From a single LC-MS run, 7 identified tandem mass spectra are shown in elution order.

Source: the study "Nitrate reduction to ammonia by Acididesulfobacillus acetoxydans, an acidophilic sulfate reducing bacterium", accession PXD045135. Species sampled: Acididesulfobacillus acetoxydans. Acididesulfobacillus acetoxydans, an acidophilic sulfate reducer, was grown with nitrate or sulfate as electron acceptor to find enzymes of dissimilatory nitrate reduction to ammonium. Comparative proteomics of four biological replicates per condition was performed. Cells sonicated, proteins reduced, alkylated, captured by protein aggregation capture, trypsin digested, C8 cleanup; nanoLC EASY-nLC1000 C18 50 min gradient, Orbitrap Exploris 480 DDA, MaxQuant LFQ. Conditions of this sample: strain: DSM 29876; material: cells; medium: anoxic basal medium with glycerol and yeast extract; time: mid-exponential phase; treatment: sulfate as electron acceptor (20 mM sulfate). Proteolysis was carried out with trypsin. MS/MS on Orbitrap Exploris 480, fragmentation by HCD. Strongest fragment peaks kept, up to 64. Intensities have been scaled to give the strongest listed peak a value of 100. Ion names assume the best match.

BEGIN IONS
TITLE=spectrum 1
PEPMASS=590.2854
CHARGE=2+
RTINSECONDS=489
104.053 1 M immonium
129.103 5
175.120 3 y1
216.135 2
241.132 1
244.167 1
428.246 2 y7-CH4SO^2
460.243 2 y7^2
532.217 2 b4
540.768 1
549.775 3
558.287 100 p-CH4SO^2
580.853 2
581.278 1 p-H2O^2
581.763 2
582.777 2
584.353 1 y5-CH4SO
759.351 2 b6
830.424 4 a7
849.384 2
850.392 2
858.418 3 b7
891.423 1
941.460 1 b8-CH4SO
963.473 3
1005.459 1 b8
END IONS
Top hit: MERDNLVM(+15.99)R [high]
Formula: C46H82N16O16S2; Mass error: +2.2 ppm; Source protein: PspA/IM30 family (DEACI_2451, A0A8S0WGD1); Position in protein: 148-156; Taxon: Acididesulfobacillus acetoxydans; Order not shown by the fragments: M1-E2, R3-D4, N5-L6

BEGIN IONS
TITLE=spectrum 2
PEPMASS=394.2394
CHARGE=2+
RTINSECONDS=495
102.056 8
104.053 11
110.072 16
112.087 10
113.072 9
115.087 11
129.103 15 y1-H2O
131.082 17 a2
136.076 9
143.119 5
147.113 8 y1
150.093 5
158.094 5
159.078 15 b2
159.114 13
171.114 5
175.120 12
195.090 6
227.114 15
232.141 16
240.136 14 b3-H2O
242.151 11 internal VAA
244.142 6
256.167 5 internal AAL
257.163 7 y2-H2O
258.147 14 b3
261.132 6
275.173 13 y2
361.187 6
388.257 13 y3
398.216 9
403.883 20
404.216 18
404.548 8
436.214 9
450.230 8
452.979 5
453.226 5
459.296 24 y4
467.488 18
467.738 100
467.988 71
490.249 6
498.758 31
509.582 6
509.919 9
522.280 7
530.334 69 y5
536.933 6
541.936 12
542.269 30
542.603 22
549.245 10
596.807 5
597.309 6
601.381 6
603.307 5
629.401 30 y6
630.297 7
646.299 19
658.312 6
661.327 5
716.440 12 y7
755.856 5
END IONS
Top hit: ASVAALQK [very high]
Formula: C34H62N10O11; Mass error: +5.4 ppm; Source protein: Uncharacterized protein (DEACI_1577, A0A8S0WN10); Position in protein: 61-68; Taxon: Acididesulfobacillus acetoxydans; Order not shown by the fragments: none

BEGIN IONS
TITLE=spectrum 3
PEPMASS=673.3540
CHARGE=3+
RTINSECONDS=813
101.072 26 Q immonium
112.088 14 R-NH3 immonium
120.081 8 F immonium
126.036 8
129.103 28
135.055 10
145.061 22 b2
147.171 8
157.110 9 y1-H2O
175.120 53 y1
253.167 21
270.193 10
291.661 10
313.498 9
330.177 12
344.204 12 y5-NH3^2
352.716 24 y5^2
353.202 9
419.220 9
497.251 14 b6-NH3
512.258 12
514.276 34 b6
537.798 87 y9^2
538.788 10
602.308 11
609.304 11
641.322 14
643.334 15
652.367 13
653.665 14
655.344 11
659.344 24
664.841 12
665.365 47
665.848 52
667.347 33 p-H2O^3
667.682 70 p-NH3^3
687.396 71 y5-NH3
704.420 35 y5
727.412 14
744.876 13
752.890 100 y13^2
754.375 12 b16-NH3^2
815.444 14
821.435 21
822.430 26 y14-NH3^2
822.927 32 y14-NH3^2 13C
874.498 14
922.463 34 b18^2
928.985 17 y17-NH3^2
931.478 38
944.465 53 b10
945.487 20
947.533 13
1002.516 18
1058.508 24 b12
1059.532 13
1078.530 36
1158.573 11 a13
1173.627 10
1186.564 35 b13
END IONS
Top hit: SGGGVRPGFEGGQQPLYRR [high]
Formula: C87H136N30O26; Mass error: +7.9 ppm; Source protein: Large ribosomal subunit protein uL15 (rplO, A0A8S0X3J8); Position in protein: 42-60; Taxon: Acididesulfobacillus acetoxydans; Order not shown by the fragments: S1-G2, G3-R6, P7-E10, P15-R18

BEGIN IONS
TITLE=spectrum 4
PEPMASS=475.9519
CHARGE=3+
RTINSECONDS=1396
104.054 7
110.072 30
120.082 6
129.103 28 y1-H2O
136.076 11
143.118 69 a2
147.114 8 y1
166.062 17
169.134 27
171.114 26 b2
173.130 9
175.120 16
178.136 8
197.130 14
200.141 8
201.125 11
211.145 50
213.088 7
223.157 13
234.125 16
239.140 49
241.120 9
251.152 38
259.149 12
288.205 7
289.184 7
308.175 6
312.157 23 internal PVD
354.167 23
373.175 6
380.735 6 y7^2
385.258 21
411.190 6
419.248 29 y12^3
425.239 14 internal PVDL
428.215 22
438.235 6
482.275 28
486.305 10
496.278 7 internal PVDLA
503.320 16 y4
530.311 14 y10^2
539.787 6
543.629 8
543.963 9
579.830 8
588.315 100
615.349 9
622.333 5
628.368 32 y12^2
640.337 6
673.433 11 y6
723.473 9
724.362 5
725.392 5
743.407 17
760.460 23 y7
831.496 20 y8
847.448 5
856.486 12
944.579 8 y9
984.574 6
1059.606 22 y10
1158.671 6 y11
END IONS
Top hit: AVPVDLASGIEKVK [very high]
Formula: C64H112N16O20; Mass error: +7.0 ppm; Source protein: 2Fe-2S ferredoxin-type iron-sulfur binding domain protein (DEACI_0771, A0A8S0XXD4); Position in protein: 107-120; Taxon: Acididesulfobacillus acetoxydans; Order not shown by the fragments: A1-V2, G9-I10, E11-V13
Probably mixed in: TGIHVNYMKLQETPLR, 4+, precursor 475.76. Ions: y1 175.120, y2 288.205, y3 385.258, y4 486.305, y5 615.349, b6 622.333, y6 743.407, y7 856.486

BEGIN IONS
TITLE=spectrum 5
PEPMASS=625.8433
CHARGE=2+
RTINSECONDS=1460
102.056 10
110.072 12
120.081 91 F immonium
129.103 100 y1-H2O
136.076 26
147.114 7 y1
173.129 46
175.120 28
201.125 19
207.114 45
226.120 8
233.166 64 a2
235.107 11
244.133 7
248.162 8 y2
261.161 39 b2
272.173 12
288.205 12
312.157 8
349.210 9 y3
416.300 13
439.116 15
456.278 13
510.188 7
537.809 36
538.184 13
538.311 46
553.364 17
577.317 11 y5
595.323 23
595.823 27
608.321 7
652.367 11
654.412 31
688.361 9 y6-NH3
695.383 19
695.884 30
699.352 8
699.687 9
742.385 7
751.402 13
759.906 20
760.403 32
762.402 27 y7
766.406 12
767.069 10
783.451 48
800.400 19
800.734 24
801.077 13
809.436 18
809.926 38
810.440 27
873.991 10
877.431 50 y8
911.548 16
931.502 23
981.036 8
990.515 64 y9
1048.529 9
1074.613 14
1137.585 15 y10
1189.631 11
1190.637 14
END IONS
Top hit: IFLDGQDITTK [high]
Formula: C56H91N13O19; Mass error: +13.3 ppm; Source protein: ABC transporter (DEACI_2398, A0A8S0X5K1); Position in protein: 61-71; Taxon: Acididesulfobacillus acetoxydans; Order not shown by the fragments: G5-Q6, D7-I8

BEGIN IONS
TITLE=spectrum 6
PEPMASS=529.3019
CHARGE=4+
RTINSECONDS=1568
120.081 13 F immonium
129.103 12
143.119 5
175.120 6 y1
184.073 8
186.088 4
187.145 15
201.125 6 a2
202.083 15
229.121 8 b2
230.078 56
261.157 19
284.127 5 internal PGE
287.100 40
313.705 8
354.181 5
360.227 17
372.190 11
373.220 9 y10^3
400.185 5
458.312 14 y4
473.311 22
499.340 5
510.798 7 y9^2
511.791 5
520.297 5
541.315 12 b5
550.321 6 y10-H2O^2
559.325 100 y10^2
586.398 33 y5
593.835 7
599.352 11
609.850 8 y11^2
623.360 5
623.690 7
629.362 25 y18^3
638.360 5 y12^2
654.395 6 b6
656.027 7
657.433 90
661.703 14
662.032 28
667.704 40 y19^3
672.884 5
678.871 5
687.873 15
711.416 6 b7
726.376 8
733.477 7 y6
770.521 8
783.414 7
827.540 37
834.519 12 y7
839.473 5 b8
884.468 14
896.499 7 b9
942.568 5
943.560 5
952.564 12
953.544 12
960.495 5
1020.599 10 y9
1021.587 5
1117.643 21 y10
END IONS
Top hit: IDGRVIGQGTPGETFKGLLR [very high]
Formula: C93H156N28O28; Mass error: +6.7 ppm; Source protein: Branched-chain-amino-acid aminotransferase (ilvE, A0A8S0WG78); Position in protein: 258-277; Taxon: Acididesulfobacillus acetoxydans; Order not shown by the fragments: G3-V5, G12-E13, G17-L19
Probably mixed in: NDGIAILVGGK, 2+, precursor 528.81. Ions: b2 230.078, y3 261.157, b3 287.100, y4 360.227, b4 400.185, y5 473.311, y7 657.433, y8 770.521, y9 827.540, y10 942.568

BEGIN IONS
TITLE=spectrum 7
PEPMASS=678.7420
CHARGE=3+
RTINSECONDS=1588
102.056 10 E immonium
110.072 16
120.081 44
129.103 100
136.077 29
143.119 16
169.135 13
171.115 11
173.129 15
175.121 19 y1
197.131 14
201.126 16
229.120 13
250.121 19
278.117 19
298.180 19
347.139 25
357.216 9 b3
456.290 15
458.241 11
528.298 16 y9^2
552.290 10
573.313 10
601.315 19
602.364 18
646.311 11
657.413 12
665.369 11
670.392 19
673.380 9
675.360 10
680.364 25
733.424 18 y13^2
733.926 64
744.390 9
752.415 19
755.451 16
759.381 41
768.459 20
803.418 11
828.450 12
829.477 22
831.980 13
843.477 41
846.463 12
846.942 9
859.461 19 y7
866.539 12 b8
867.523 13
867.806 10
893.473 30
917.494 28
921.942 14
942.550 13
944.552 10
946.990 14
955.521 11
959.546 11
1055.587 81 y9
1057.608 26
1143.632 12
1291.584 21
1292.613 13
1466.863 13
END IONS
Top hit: IKDIVPTVLPVVEAQEKR [high]
Formula: C92H160N24O27; Mass error: +7.7 ppm; Source protein: Lambda repressor-like, DNA-binding domain protein (DEACI_1504, A0A8S0WYM4); Position in protein: 38-55; Taxon: Acididesulfobacillus acetoxydans; Order not shown by the fragments: I1-D3, I4-V5, P6-V8, P10-V11, V12-K17